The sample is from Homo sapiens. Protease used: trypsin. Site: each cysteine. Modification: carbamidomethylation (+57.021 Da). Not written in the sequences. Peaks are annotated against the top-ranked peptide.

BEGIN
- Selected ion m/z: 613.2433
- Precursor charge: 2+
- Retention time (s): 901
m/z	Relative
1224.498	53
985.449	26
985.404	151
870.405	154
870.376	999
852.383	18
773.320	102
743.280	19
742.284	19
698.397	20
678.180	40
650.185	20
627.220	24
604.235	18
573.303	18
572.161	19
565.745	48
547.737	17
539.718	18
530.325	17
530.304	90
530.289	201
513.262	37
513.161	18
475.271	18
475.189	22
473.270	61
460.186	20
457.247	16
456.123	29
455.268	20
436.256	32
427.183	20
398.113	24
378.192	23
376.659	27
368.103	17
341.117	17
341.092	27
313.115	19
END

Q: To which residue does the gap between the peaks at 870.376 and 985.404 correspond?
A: It works out to 115.028, which fits aspartate (D) (residue mass 115.027).

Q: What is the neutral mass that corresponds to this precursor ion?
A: 1224.472 Da. Working: subtract the proton mass 1.00728 from the m/z, then multiply by 2.

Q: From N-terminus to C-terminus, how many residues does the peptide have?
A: Its length is 10 residues.

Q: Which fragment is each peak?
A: 473.270 y4+; 530.289 y5+ +G; 773.320 y6+ +Y[Phospho]; 870.376 y7+ +P; 985.404 y8+ +D; 455.268 y4-H2O+; 513.262 y5-NH3+; 427.183 y7-NH3++; 678.180 b5-H2O+; 604.235 p-H2O++

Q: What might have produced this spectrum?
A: [Gln->pyro-Glu]-QEDPY[Phospho]GPQTK
Chance of being right: 99%
Next best: none

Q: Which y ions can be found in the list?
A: y4, y5, y6, y7 and y8.